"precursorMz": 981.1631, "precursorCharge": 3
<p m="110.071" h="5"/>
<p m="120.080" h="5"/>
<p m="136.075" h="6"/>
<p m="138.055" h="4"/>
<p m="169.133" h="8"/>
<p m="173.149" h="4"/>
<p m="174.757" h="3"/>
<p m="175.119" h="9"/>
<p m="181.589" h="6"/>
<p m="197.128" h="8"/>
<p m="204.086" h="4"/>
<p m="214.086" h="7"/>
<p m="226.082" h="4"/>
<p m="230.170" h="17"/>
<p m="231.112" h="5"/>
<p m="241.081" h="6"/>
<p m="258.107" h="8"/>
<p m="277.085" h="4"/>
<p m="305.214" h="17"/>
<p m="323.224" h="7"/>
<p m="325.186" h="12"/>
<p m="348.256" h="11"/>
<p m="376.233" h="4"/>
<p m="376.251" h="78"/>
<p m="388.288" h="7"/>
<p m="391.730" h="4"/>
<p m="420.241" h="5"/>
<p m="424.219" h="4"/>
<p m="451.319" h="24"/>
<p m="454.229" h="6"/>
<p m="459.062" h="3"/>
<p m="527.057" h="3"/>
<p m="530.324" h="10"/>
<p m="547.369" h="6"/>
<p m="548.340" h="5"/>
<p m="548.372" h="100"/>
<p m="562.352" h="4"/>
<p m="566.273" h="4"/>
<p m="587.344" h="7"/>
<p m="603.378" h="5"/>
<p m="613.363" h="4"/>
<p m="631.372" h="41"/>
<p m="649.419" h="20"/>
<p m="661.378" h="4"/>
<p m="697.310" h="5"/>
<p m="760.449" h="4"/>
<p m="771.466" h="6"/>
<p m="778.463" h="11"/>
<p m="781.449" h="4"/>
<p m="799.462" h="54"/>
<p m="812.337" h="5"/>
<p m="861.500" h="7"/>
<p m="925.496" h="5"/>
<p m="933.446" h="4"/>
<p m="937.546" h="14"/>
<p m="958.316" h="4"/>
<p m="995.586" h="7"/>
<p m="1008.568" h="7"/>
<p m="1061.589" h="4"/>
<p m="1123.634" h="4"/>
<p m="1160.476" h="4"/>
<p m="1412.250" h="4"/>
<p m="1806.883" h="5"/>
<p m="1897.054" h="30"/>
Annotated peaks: [(451.319, "y1+ +K[+304.2071]"), (548.372, "y2+ +P"), (649.419, "y3+ +T"), (778.463, "y4+ +E"), (925.496, "y5+ +M[+15.9949]"), (376.251, "b1+ +[+304.2071]-A"), (530.324, "b3+ +PG"), (631.372, "b4+ +T"), (799.462, "b6+ +PA"), (995.586, "b8+ +PV"), (1123.634, "b9+ +Q"), (760.449, "y4-H2O+"), (861.500, "y5-CH4SO+"), (1008.568, "y6-CH4SO+"), (613.363, "b4-H2O+"), (781.449, "b6-H2O+"), (348.256, "a1+"), (603.378, "a4+"), (771.466, "a6+"), (169.133, "internal-PV-CO"), (197.128, "internal-PV"), (258.107, "internal-QE"), (277.085, "internal-M[+15.9949]E"), (325.186, "internal-PVQ"), (424.219, "internal-PGTPA"), (454.229, "internal-PVQE"), (697.310, "internal-PVQEEN"), (120.080, "immonium F"), (305.214, "tag ion")]
Candidate: [+304.2071]-APGTPAPVQEENDSTAFM[+15.9949]ETPK[+304.2071] [99%]
Mods: a TMTpro tag on the N-terminus, oxidation on M18 and a TMTpro tag on K22
Monoisotopic mass: 2940.4672 Da
Backbone bonds with an ion: 11 of 21
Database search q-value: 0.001
Protein's organism: Mus musculus
Observed mass: 2940.467 Da
Residues whose order the peaks leave open: P2-G3, P5-A6, P7-V8, E10-F17

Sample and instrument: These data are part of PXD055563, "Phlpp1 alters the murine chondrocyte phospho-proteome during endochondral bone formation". Sample species: Mus musculus. The sample: material: chondrocytes; extract: total protein (unenriched); fraction: 05. Proteins were cut into peptides with trypsin. The data come from Orbitrap Fusion Lumos.